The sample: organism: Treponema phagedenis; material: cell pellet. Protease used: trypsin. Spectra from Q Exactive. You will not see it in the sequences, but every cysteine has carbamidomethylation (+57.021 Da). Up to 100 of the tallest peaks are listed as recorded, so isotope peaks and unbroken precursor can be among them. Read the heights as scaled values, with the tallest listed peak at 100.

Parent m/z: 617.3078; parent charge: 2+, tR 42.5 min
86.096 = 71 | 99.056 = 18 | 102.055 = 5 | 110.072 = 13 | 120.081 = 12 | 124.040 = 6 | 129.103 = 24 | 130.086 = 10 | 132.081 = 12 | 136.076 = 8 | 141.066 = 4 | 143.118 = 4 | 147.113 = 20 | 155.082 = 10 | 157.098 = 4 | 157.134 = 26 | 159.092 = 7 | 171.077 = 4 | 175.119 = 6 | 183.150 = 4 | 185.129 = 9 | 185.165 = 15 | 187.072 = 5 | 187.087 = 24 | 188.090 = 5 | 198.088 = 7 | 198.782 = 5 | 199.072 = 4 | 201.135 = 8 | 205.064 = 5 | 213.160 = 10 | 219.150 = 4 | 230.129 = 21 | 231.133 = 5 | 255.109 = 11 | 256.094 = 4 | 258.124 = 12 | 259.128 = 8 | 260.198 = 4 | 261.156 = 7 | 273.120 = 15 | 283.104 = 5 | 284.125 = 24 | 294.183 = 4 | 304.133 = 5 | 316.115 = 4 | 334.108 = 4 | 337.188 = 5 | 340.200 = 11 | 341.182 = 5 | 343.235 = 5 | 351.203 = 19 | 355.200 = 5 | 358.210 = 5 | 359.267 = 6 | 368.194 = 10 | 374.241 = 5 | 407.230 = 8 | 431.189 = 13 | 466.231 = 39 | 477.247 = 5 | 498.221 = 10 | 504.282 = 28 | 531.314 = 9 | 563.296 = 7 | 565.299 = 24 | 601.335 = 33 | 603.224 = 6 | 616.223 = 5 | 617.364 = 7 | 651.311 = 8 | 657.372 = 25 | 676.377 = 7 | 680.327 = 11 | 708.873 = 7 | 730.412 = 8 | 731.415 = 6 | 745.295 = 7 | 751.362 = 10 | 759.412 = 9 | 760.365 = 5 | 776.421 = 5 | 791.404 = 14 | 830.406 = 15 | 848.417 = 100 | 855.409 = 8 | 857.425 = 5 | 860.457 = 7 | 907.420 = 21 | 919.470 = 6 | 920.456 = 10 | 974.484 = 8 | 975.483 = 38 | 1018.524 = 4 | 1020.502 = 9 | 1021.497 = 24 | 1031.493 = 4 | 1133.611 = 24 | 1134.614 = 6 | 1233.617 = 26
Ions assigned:
y(1) +K 147.113
y(2) +F 294.183
y(3) +G 351.203
y(4) +N(deam) 466.231
y(5) +V 565.299
y(6) +D 680.327
y(7) +A 751.362
y(8) +P 848.417
y(10) +GL 1018.524
b(3) +QSG 273.120
y(1)-H2O 129.103
y(1)-NH3 130.086
y(8)-H2O 830.406
b(2)-H2O 198.088
b(2)-NH3 199.072
b(3)-H2O 255.109
b(3)-NH3 256.094
b(4)-H2O 368.194
b(7)-H2O 651.311
precursor 1233.617
PAD internal 284.125
SGLP internal 355.200
PADVN(deam) internal 498.221
Imm-L/I 86.096
Imm-F 120.081
Assignment: QSGLPADVN(deam)GFK 99%
Mods: deamidation on N9
Chemical formula: C54H84N14O19
Calculated monoisotopic mass: 1232.6037 Da
Error: -2.2 ppm
Matched intensity: 40%
Cleavages seen: 10 of 11
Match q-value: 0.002
Protein match: UDP-N-acetylmuramate--L-alanine ligase (murC, A0AAE6M749)
Protein positions: 3-14
Measured neutral mass: 1232.601 Da
Order not fixed by the main ion series: Q1-S2